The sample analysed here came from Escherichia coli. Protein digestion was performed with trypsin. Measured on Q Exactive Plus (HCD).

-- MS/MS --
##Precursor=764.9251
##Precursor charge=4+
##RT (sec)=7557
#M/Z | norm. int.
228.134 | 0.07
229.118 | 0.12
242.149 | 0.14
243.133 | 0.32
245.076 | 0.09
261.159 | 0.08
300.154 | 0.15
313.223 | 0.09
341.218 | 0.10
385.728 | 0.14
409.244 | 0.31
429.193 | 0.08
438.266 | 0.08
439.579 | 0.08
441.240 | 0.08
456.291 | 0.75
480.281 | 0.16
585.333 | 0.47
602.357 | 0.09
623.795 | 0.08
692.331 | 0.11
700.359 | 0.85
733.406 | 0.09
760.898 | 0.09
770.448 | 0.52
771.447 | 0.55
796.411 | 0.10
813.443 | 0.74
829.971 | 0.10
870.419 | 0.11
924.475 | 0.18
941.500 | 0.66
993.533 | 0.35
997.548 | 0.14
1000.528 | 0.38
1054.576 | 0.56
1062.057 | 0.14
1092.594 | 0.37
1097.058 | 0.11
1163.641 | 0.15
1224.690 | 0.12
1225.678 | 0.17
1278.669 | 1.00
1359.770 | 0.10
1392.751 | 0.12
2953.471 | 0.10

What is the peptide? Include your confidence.
(pyro)-QIALALRDEVADLEAAGIGIIQIDEPALR
ID confidence: 90%

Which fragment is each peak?
1278.669 is b12, 700.359 is y6, 456.291 is y4, 813.443 is y7, 941.500 is y8, 1054.576 is y9, 585.333 is y5, 1092.594 is b10, 993.533 is b9, 243.133 is internal LE, 409.244 is b4, 924.475 is y8-NH3, 480.281 is b5, 1163.641 is b11, 300.154 is internal EVA, 242.149 is internal IQ, 229.118 is internal EV, 1224.690 is y11, 341.218 is internal GIGI, 796.411 is b15^2+, 245.076 is internal DE, 760.898 is b14^2+, 228.134 is internal GIG